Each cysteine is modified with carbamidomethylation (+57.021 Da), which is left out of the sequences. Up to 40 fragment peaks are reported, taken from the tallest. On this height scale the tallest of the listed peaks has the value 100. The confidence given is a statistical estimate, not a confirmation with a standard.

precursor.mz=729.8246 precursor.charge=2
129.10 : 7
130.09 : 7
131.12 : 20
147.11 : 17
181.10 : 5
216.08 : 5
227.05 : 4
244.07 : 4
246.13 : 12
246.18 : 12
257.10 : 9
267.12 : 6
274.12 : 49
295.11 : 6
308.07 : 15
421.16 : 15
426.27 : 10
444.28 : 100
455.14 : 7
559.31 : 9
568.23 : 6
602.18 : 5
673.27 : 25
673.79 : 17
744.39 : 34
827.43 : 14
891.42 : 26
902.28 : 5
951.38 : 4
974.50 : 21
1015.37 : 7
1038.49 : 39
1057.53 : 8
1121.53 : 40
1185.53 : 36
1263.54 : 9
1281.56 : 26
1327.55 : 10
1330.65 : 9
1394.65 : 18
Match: ICM(ox)FM(ox)ANDPTVK
Probability: 0.99
PTMs: oxidation on M3 and oxidation on M5; Error: -0.4 ppm; Share of listed intensity explained: 79%; Bonds covered: 8 of 11; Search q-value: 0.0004; Observed mass: 1457.635 Da
Identified fragments: 129.10 y1-H2O; 130.09 y1-NH3; 147.11 y1; 246.13 a2; 246.18 y2; 267.12 int M(ox)F-CO; 274.12 b2; 295.11 int M(ox)F; 308.07 int CM(ox); 421.16 b3; 426.27 y4-H2O; 444.28 y4; 455.14 int CM(ox)F; 559.31 y5; 568.23 b4; 602.18 int CM(ox)FM(ox); 744.39 y7; 827.43 y8-CH4SO; 891.42 y8; 974.50 y9-CH4SO; 1015.37 b8; 1038.49 y9; 1121.53 y10-CH4SO; 1185.53 y10; 1281.56 y11-CH4SO; 1327.55 y11-H2O

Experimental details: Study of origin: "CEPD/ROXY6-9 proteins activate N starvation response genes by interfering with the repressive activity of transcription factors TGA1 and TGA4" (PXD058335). Taxonomy: Arabidopsis thaliana. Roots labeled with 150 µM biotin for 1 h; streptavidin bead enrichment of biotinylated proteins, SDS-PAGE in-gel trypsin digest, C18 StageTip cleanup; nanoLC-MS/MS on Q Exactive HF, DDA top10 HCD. Sample details: strain: Col-0; material: root; treatment: biotin 150 µM, 1 h; extract: streptavidin pull-down of biotinylated proteins. Proteins were subjected to digestion with trypsin. Which instrument? Q Exactive HF. Multiply charged fragments may be listed at their singly charged m/z, since the data were charge-deconvoluted.